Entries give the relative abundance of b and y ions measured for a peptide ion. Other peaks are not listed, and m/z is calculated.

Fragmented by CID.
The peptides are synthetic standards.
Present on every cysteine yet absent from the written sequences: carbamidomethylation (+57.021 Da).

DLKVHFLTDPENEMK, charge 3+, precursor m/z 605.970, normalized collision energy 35
(204.102,0.02)[y3^2+] (229.118,0.07)[b2]
(261.123,0.09)[y4^2+] (278.153,0.11)[y2]
(297.174,0.04)[b5^2+] (357.213,0.11)[b3]
(374.171,0.26)[y6^2+] (407.196,0.10)[y3]
(427.250,0.15)[b7^2+] (456.282,0.15)[b4]
(477.774,0.36)[b8^2+] (482.208,0.10)[y8^2+]
(521.239,0.20)[y4] (535.287,0.86)[b9^2+]
(583.814,0.58)[b10^2+] (593.341,0.46)[b5]
(612.284,0.07)[y10^2+] (648.335,0.12)[b11^2+]
(650.281,0.20)[y5] (680.814,0.26)[y11^2+]
(730.348,0.24)[y12^2+] (740.409,0.31)[b6]
(747.334,1.00)[y6] (769.878,0.35)[b13^2+]
(794.395,0.42)[y13^2+] (835.398,0.48)[b14^2+]
(850.937,0.06)[y14^2+] (853.493,0.12)[b7]
(862.361,0.27)[y7] (954.541,0.07)[b8]
(963.409,0.48)[y8] (1069.568,0.10)[b9]
(1076.493,0.11)[y9] (1223.561,0.02)[y10]
(1295.663,0.01)[b11]

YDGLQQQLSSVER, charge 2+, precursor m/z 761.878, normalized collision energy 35
(279.098,0.05)[b2] (304.162,0.10)[y2]
(336.119,0.13)[b3] (403.230,0.21)[y3]
(409.722,0.01)[y7^2+] (449.203,0.08)[b4]
(473.751,0.01)[y8^2+] (490.262,0.41)[y4]
(537.781,0.07)[y9^2+] (577.262,0.98)[b5]
(577.294,0.98)[y5] (594.323,0.05)[y10^2+]
(622.833,0.16)[y11^2+] (680.347,0.04)[y12^2+]
(690.378,0.46)[y6] (705.320,0.13)[b6]
(818.437,0.48)[y7] (833.379,0.12)[b7]
(946.463,1.00)[b8] (946.495,1.00)[y8]
(1033.495,0.10)[b9] (1074.554,0.56)[y9]
(1120.527,0.04)[b10] (1187.638,0.03)[y10]
(1219.595,0.06)[b11] (1244.659,0.06)[y11]
(1348.638,0.07)[b12] (1359.686,0.01)[y12]

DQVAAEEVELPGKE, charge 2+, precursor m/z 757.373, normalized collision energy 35
(244.093,0.04)[b2] (276.155,0.07)[y2]
(333.177,0.02)[y3] (343.161,0.04)[b3]
(386.216,0.02)[y7^2+] (414.198,0.05)[b4]
(430.230,0.05)[y4] (485.235,0.03)[b5]
(515.259,0.05)[y9^2+] (543.314,0.10)[y5]
(586.296,0.12)[y11^2+] (614.278,0.06)[b6]
(635.830,0.29)[y12^2+] (672.356,0.13)[y6]
(683.846,1.00)[b13^2+] (699.859,0.92)[y13^2+]
(743.321,0.14)[b7] (771.425,0.06)[y7]
(842.389,0.09)[b8] (900.467,0.06)[y8]
(971.432,0.06)[b9] (1029.510,0.11)[y9]
(1084.516,0.03)[b10] (1100.547,0.03)[y10]
(1171.584,0.07)[y11] (1181.568,0.04)[b11]
(1238.590,0.10)[b12] (1270.652,0.45)[y12]
(1366.685,0.02)[b13] (1398.711,0.01)[y13]

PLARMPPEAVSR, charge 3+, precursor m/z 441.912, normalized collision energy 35
(131.579,0.01)[y2^2+] (175.119,0.04)[y1]
(181.113,0.01)[y3^2+] (211.144,0.09)[b2]
(216.632,0.01)[y4^2+] (219.645,0.04)[b4^2+]
(262.151,0.04)[y2] (281.153,0.01)[y5^2+]
(282.181,0.02)[b3] (285.165,0.09)[b5^2+]
(329.680,0.02)[y6^2+] (333.691,0.16)[b6^2+]
(361.219,0.08)[y3] (378.206,0.21)[y7^2+]
(382.218,0.09)[b7^2+] (432.257,0.34)[y4]
(438.282,0.01)[b4] (446.739,0.01)[b8^2+]
(482.258,0.09)[b9^2+] (521.777,0.06)[y9^2+]
(531.792,0.03)[b10^2+] (557.295,1.00)[y10^2+]
(561.299,0.29)[y5] (569.323,0.15)[b5]
(575.308,0.02)[b11^2+] (613.837,0.46)[y11^2+]
(658.352,0.15)[y6] (666.376,0.01)[b6]
(755.405,0.04)[y7] (763.428,0.01)[b7]
(886.445,0.01)[y8] (892.471,0.01)[b8]
(963.508,0.01)[b9]

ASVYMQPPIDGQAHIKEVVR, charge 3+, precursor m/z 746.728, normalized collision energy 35
(251.653,0.01)[y4^2+] (258.145,0.01)[b3]
(274.187,0.01)[y2] (372.242,0.01)[y6^2+]
(373.256,0.01)[y3] (421.208,0.02)[b4]
(476.290,0.02)[y8^2+] (502.298,0.01)[y4]
(540.320,0.01)[y9^2+] (552.249,0.03)[b5]
(568.830,0.02)[y10^2+] (626.344,0.01)[y11^2+]
(630.393,0.01)[y5] (680.307,0.09)[b6]
(731.412,0.03)[y13^2+] (777.360,0.01)[b7]
(779.939,1.00)[y14^2+] (804.896,0.01)[b15^2+]
(843.968,0.13)[y15^2+] (874.413,0.01)[b8]
(880.536,0.01)[y7] (909.488,0.19)[y16^2+]
(933.464,0.01)[b17^2+] (951.573,0.01)[y8]
(982.999,0.02)[b18^2+] (987.497,0.01)[b9]
(991.020,0.13)[y17^2+] (1032.533,0.01)[b19^2+]
(1079.632,0.01)[y9] (1102.524,0.01)[b10]
(1136.653,0.01)[y10] (1159.545,0.01)[b11]
(1251.680,0.01)[y11] (1364.765,0.01)[y12]
(1461.817,0.01)[y13]

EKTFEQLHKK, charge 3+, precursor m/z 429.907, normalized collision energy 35
(138.108,0.01)[y2^2+] (147.113,0.09)[y1]
(180.100,0.01)[b3^2+] (253.634,0.03)[b4^2+]
(258.145,0.08)[b2] (263.179,0.08)[y4^2+]
(275.208,0.09)[y2] (318.155,0.11)[b5^2+]
(327.208,0.25)[y5^2+] (359.193,0.09)[b3]
(382.185,0.41)[b6^2+] (412.267,0.89)[y3]
(465.264,0.25)[y7^2+] (506.261,0.19)[b4]
(507.256,0.37)[b8^2+] (515.788,1.00)[y8^2+]
(525.351,0.11)[y4] (571.304,0.61)[b9^2+]
(579.835,0.49)[y9^2+] (635.304,0.06)[b5]
(653.409,0.03)[y5] (763.362,0.06)[b6]
(782.452,0.01)[y6] (876.446,0.01)[b7]
(1013.505,0.01)[b8]